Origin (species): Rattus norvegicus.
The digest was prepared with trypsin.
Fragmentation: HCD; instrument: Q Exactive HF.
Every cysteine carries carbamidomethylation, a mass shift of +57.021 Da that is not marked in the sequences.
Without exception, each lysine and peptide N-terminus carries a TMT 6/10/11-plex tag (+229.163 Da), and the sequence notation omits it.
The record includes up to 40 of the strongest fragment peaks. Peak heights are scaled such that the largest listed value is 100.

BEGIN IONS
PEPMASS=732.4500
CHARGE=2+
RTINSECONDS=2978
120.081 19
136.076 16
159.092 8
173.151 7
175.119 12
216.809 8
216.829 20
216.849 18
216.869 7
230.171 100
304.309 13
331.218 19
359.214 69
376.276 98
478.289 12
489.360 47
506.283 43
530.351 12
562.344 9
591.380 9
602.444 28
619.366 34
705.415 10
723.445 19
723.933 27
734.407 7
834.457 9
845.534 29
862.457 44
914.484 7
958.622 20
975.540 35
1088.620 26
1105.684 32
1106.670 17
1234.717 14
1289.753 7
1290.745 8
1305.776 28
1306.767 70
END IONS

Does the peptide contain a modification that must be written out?
None.

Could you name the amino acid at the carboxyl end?
K, lysine.

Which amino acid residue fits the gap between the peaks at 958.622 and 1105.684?
The spacing of 147.062 matches phenylalanine (F), whose residue mass is 147.068.

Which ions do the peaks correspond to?
* 376.276 = y1 +K
* 489.360 = y2 +L
* 602.444 = y3 +L
* 845.534 = y5 +NE
* 958.622 = y6 +L
* 1105.684 = y7 +F
* 359.214 = b1 +E
* 506.283 = b2 +F
* 619.366 = b3 +L
* 862.457 = b5 +NE
* 975.540 = b6 +L
* 1088.620 = b7 +L
* 331.218 = a1
* 478.289 = a2
* 834.457 = a5
* 723.445 = parent-H2O++
* 723.933 = parent-NH3++
* 120.081 = immonium F
* 230.171 = tag ion

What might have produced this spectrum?
EFLNELLK (99%)

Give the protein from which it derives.
Ubiquitin-protein ligase E3C (Ube3c, D3ZHB7), residues 775 to 782 (shared; other genes: 1).

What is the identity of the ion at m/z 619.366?
m/z: 619.366 | Ion: b3 | Description: the first 3 residues (EFL), charge 1+

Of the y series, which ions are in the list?
y1, y2, y3, y5, y6 and y7.